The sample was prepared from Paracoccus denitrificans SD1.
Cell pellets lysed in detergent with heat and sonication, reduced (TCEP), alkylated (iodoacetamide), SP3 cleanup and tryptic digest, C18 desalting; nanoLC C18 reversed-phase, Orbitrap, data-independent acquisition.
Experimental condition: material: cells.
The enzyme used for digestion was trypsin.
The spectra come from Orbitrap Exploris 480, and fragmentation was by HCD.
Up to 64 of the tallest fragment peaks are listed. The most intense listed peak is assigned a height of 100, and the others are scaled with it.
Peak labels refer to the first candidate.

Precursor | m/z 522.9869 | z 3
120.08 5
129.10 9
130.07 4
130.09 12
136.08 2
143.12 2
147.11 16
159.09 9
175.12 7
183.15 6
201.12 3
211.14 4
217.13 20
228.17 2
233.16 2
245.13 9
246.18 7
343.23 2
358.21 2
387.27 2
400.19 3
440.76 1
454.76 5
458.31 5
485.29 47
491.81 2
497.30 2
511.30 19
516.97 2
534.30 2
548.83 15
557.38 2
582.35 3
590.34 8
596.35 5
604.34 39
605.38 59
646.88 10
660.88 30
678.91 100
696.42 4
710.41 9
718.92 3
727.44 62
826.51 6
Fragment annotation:
175.12  y1 +R
387.27  y3 +VL
458.31  y4 +A
557.38  y5 +V
826.51  y8 +PAT
491.81  y9++ +R
548.83  y10++ +N
605.38  y11++ +L
678.91  y12++ +F
727.44  y13++ +P
485.29  y13+++
211.14  b2 +IP
358.21  b3 +F
718.92  y13-NH3++
183.15  a2
201.12  internal TV
217.13  internal PF-CO
245.13  internal PF
120.08  imm F
Match: IPFLNRPATVAVLR [0.99]
Modified residues: none | Precursor error: -1.1 ppm | Matched intensity: 63% | Backbone bonds with an ion: 10 of 13 | Protein match: Peptidase S49 (Pden_2309, A1B4F6) | Position in protein: 3-16 | Species: Paracoccus denitrificans | Precursor neutral mass: 1565.939 Da | Stretches of unproven order: P7-T9, V12-L13